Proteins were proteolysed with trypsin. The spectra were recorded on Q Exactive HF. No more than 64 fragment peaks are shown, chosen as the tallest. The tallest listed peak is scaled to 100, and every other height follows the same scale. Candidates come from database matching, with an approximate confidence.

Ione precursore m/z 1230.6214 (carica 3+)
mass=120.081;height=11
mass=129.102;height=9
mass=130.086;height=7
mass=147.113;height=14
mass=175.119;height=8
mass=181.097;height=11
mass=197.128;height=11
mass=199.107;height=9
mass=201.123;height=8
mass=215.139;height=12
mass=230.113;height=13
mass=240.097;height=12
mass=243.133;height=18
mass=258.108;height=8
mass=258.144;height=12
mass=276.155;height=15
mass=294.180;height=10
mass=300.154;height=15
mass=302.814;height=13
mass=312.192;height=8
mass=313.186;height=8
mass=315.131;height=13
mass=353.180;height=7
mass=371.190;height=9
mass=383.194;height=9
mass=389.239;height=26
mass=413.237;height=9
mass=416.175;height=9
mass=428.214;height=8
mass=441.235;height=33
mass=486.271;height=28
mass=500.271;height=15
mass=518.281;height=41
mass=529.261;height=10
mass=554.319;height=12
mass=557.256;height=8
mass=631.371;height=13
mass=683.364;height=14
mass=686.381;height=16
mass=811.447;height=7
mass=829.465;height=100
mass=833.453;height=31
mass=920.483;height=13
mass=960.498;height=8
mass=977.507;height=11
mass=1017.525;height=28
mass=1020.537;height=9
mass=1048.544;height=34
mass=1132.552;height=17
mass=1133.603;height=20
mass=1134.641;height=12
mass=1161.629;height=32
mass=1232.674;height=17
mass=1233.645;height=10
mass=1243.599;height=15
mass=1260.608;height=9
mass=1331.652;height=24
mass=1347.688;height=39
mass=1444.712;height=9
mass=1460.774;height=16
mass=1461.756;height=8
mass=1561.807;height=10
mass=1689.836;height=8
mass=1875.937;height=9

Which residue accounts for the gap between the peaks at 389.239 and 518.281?
The difference is 129.042, which corresponds to glutamate (E), residue mass 129.043.

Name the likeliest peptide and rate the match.
RITDSLFSGAIADLTQADLEQLAQDGMPTIELEK (prob. 99%)

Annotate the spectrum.
829.465 = y7 | 518.281 = y4 | 1347.688 = b13 | 1048.544 = b10 | 441.235 = internal PTIE | 1161.629 = b11 | 833.453 = b7 | 1017.525 = y9 | 486.271 = b4 | 389.239 = y3 | 1331.652 = y12 | 243.133 = internal LE | 1232.674 = b12 | 1132.552 = y10 | 1460.774 = b14 | 686.381 = b6 | 1243.599 = y11-NH3 | 500.271 = y4-H2O | 300.154 = internal IAD | 276.155 = y2 | 147.113 = y1 | 683.364 = internal PTIELE | 920.483 = b8 | 631.371 = y5 | 315.131 = internal QAD | 230.113 = internal TQ | 258.144 = y2-H2O | 554.319 = internal PTIEL | 240.097 = internal EQ-H2O | 215.139 = internal IT | 977.507 = b9 | 120.081 = immonium F | 181.097 = internal PT-H2O | 197.128 = internal IT-H2O | 294.180 = internal PTI-H2O | 1561.807 = b15 | 371.190 = internal LEQ | 199.107 = internal PT | 1875.937 = b18 | 1260.608 = y11 | 413.237 = internal IADL | 1444.712 = y13 | 416.175 = internal TQAD | 129.102 = y1-H2O | 960.498 = y8 | 258.108 = internal EQ | 201.123 = internal SL | 313.186 = internal QLA | 312.192 = internal PTI | 428.214 = internal QADL | 130.086 = y1-NH3 | 811.447 = y7-H2O | 353.180 = internal LEQ-H2O

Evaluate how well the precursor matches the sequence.
Theoretical m/z = 1230.6241, thus error = -2.2 ppm.

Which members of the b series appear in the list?
b4, b6, b7, b8, b9, b10, b11, b12, b13, b14, b15 and b18.